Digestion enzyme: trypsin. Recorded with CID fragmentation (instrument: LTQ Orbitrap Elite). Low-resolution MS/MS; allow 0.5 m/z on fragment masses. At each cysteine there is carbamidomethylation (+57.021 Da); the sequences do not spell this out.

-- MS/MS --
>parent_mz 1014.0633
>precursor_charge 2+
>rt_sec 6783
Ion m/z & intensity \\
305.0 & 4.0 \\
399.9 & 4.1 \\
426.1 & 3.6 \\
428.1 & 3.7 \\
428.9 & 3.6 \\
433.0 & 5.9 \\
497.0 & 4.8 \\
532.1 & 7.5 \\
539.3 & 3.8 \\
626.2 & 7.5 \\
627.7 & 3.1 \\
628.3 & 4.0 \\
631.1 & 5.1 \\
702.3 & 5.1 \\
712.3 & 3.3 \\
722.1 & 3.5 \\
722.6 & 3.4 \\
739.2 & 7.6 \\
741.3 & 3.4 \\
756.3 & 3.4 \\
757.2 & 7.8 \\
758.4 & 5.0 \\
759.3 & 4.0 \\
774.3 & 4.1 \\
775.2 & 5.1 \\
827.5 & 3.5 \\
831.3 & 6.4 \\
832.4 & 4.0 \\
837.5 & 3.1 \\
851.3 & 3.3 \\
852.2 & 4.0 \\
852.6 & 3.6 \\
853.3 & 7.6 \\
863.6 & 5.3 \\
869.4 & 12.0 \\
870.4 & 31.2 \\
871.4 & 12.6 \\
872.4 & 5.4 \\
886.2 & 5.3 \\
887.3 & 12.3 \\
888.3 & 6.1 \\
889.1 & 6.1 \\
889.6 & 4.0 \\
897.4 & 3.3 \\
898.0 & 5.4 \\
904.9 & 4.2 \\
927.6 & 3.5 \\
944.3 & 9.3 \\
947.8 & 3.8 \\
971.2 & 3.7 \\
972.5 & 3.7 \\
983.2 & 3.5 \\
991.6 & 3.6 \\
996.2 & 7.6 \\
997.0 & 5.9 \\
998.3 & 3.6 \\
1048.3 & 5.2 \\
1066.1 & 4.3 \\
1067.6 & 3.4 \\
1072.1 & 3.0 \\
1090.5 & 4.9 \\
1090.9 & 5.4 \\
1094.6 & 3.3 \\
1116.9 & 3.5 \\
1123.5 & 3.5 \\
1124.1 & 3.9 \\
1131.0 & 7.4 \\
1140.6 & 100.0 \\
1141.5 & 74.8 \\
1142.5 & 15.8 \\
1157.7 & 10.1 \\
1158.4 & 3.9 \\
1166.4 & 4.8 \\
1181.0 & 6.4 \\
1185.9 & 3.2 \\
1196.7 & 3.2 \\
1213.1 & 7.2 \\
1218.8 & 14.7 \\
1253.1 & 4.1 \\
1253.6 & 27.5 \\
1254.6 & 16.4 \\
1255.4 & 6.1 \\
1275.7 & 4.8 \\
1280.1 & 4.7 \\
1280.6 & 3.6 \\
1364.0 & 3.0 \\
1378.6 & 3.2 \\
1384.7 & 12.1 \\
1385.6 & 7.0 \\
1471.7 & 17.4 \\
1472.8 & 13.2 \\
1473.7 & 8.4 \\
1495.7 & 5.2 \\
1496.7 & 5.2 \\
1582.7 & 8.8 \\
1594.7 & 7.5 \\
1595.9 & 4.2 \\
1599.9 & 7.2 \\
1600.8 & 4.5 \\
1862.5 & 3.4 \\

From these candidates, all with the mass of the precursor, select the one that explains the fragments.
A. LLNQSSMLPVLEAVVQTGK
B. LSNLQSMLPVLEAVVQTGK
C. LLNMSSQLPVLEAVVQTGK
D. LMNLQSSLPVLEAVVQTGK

Answer: B, LSNLQSMLPVLEAVVQTGK. Counting the matched b and y ions gives 17 for A, 19 for B, 15 for C and 15 for D.

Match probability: 99%
Assigned peaks: 305.0 = y3 | 428.1 = b4 | 532.1 = y5 | 539.3 = b5-17 | 626.2 = b6-17 | 702.3 = y7 | 756.3 = b7-18 | 757.2 = b7-17 | 774.3 = b7 | 831.3 = y8 | 832.4 = y8 13C | 869.4 = b8-18 | 870.4 = b8-17 | 871.4 = b8-17 13C | 887.3 = b8 | 888.3 = b8 13C | 944.3 = y9 | 1140.6 = y11 | 1141.5 = y11 13C | 1196.7 = b11 | 1253.6 = y12 | 1254.6 = y12 13C | 1378.6 = b13-18 | 1384.7 = y13 | 1385.6 = y13 13C | 1471.7 = y14 | 1472.8 = y14 13C | 1495.7 = b14 | 1496.7 = b14 13C | 1582.7 = y15-17 | 1594.7 = b15 | 1595.9 = b15 13C